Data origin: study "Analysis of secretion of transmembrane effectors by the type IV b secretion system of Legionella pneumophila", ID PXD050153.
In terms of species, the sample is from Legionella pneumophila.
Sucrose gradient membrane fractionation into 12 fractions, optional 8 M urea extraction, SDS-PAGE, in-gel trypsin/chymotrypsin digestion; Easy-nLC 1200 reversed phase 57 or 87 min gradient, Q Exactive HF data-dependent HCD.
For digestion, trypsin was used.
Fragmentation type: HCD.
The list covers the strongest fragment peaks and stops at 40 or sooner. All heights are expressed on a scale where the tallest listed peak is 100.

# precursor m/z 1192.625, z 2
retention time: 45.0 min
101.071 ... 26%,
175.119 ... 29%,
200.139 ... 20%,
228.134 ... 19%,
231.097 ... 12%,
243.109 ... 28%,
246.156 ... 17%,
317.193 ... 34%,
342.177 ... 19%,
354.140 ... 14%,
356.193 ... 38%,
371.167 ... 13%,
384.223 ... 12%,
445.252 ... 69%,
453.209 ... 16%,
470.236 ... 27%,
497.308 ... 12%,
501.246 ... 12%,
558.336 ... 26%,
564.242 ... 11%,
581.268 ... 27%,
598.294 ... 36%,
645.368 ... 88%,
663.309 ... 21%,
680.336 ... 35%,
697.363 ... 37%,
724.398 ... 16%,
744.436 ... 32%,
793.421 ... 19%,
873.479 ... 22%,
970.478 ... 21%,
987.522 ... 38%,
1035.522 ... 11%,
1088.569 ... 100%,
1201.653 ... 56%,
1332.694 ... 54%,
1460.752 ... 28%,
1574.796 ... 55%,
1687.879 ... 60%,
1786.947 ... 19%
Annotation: 101.071 [imm(Q)], 175.119 [y(1)], 200.139 [a(2)], 228.134 [b(2)], 243.109 [int(QN)], 246.156 [y(2)], 317.193 [y(3)], 342.177 [int(NQV)], 356.193 [b(3)], 371.167 [int(QNQ)], 384.223 [int(IQAA)], 445.252 [y(4)], 453.209 [b(4)-NH3], 470.236 [b(4)], 558.336 [y(5)], 581.268 [b(5)-NH3], 598.294 [b(5)], 645.368 [y(6)], 680.336 [b(6)-NH3], 697.363 [b(6)], 744.436 [y(7)], 793.421 [b(7)-NH3], 873.479 [y(8)], 987.522 [y(9)], 1035.522 [b(9)-NH3], 1088.569 [y(10)], 1201.653 [y(11)], 1332.694 [y(12)], 1460.752 [y(13)], 1574.796 [y(14)], 1687.879 [y(15)], 1786.947 [y(16)]
Likeliest peptide: NLQNQVLNQMITNEVSIQAAR
Assignment confidence: 99%
Alternatives: none close
Modifications: none
Formula: C99H170N32O34S
Intensity explained: 90%
Backbone bonds with an ion: 19 of 20
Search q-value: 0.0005
Precursor neutral mass: 2383.235 Da